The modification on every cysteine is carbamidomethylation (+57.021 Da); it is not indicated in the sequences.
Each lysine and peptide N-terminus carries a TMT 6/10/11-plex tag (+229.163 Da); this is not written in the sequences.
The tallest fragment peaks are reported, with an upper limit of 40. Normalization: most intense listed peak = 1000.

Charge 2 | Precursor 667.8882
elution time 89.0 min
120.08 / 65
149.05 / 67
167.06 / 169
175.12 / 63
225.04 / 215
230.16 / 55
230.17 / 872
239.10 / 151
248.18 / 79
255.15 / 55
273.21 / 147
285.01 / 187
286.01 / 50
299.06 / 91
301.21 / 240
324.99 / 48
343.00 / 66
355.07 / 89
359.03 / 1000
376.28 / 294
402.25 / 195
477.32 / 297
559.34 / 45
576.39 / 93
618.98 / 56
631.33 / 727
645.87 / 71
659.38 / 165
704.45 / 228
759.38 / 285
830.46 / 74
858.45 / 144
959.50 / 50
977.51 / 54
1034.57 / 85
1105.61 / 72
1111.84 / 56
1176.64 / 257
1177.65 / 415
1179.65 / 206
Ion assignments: 376.28 y1; 477.32 y2; 576.39 y3; 704.45 y4; 1034.57 y7; 301.21 b1; 402.25 b2; 631.33 b4; 759.38 b5; 858.45 b6; 959.50 b7; 273.21 a1; 830.46 a6; 659.38 p-NH3++; 230.17 intact tag
Top hit: ATNDQVTK, 99%
Modified residues: only the fixed ones | Elemental formula: C51[13C]8H101N13[15N]2O19 | Intensity explained: 51% | Backbone bonds with an ion: 6 of 7 | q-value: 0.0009 | Specificity: one end was not made by the enzyme | Order not fixed by the main ion series: N3-D4

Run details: The specimen is from Homo sapiens. The sample: material: lung tissue; clinical group: never-smoker lung adenocarcinoma without EGFR or ALK alteration; extract: tryptic peptides, high-pH reversed-phase fraction, global proteome; fraction: 9. The protease used was trypsin. Fragmentation by HCD; spectra measured on Q Exactive.